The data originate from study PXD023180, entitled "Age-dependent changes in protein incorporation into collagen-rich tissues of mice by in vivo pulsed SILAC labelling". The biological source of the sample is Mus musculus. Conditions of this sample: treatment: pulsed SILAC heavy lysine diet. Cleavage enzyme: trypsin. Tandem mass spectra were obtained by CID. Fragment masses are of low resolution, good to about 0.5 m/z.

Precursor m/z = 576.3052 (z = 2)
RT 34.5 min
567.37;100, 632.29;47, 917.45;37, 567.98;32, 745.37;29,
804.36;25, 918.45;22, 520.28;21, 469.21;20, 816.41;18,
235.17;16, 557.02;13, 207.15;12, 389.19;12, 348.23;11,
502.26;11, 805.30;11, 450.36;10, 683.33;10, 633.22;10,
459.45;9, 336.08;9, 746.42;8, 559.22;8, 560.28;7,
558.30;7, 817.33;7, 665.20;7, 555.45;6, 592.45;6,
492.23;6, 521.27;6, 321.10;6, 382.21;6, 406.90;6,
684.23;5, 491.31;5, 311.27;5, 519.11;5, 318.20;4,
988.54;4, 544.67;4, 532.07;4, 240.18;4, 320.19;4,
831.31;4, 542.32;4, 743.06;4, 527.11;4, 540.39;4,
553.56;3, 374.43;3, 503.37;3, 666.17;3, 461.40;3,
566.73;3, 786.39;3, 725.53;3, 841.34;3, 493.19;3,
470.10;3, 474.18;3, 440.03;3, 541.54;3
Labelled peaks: y2 = 240.18 | y3 = 311.27 | y4 = 382.21 | y5 = 469.21 | y6 = 632.29 | y7 = 745.37 | y8 = 816.41 | y9 = 917.45 | y9^2+ = 459.45 | y10 = 988.54 | b3 = 336.08 | b5 = 520.28 | b6 = 683.33 | b8 = 841.34 | y9-H2O^2+ = 450.36 | b3-H2O = 318.20 | b4-H2O = 389.19 | b5-H2O = 502.26 | b6-H2O = 665.20 | a2 = 207.15 | a5 = 492.23 | b2 or y5^2+ = 235.17 | precursor-H2O^2+ = 567.37 | y5 isotope = 470.10 | b5-H2O isotope = 503.37 | b5 isotope = 521.27 | y6 isotope = 633.22 | b6-H2O isotope = 666.17 | b6 isotope = 684.23 | y7 isotope = 746.42 | y8 isotope = 817.33 | y9 isotope = 918.45
Sequences that fit:
#1 YATALYSAASK[Label:13C(6)] (99%)
PTMs: a heavy SILAC label on K11; Chemical formula: C46[13C]6H80N12O17; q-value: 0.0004; Stretches of unproven order: S10-K11